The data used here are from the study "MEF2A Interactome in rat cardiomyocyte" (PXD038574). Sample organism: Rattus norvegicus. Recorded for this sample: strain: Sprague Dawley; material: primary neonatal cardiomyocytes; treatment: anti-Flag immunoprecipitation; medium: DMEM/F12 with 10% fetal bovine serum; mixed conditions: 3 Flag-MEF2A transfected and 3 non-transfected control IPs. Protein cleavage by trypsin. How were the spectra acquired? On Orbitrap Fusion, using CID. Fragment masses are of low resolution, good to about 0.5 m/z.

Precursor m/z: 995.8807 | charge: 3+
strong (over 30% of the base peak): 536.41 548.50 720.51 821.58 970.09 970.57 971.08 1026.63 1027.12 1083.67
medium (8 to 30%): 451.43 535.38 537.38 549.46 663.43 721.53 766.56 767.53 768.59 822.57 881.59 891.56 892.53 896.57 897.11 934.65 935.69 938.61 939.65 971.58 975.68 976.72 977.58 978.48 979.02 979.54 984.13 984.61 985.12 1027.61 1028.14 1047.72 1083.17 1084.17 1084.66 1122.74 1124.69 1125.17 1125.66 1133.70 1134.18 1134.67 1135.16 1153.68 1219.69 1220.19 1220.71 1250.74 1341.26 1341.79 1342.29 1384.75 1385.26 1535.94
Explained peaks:
ion	m/z
y1	451.43
y2	548.50
y3	663.43
y4	720.51
y5	821.58
y6	934.65
y7	1047.72
b6	975.68
b7	1122.74
b8	1250.74
b11	1535.94
b11(2+)	768.59
b13(2+)	896.57
b14(2+)	970.09
b15(2+)	1026.63
b16(2+)	1083.17
b17(2+)	1133.70
b17-18(2+)	1124.69
y2 M+1	549.46
y4 M+1	721.53
y5 M+1	822.57
y6 M+1	935.69
b6 M+1	976.72
Best candidate: (+304.21)-ILETDVFQGDIQQFLITGDPK(+304.21)
Match confidence: confident
Alternative assignments: none close
PTMs: an iTRAQ 8-plex tag on the N-terminus and an iTRAQ 8-plex tag on K21
Chemical formula: C122[13C]14H217N31[15N]2O41
Calculated monoisotopic mass: 2984.6320 Da
Cleavages seen: 12 of 20
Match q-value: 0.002
Protein match: Collagen alpha-1(XI) chain (Col11a1, P20909)
Protein positions: 209-229
Taxon: Rattus norvegicus
Residues the ladder does not order: I1-V6, G9-I11